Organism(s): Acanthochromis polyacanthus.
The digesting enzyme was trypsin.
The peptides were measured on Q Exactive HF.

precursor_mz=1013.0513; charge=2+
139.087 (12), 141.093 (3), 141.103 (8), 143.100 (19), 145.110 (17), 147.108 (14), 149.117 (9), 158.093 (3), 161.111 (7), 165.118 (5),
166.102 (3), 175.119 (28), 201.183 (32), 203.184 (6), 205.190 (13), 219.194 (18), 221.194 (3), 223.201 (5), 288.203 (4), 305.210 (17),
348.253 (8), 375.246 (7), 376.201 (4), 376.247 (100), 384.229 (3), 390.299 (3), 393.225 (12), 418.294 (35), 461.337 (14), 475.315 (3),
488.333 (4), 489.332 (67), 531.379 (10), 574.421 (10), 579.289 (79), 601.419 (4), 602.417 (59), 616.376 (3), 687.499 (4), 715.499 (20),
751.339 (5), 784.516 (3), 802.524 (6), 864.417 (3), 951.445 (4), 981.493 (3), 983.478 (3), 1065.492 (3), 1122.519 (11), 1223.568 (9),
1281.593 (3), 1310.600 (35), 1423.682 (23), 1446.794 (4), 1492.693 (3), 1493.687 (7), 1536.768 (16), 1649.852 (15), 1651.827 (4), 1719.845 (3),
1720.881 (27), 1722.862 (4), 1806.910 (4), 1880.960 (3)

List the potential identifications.
(+304.21)-ALLISTGNSLGDGEFAR (confidence 99%)

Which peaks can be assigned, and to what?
{"y1": 175.119, "y3": 393.225, "y5": 579.289, "y7": 751.339, "y8": 864.417, "y9": 951.445, "y10": 1065.492, "y11": 1122.519, "y12": 1223.568, "y13": 1310.600, "y14": 1423.682, "y15": 1536.768, "y16": 1649.852, "b1": 376.247, "b2": 489.332, "b3": 602.417, "b4": 715.499, "b5": 802.524, "b12": 1446.794, "y1-NH3": 158.093, "y3-NH3": 376.201, "b5-H2O": 784.516, "a1": 348.253, "a2": 461.337, "a3": 574.421}

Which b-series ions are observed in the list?
b1, b2, b3, b4, b5 and b12.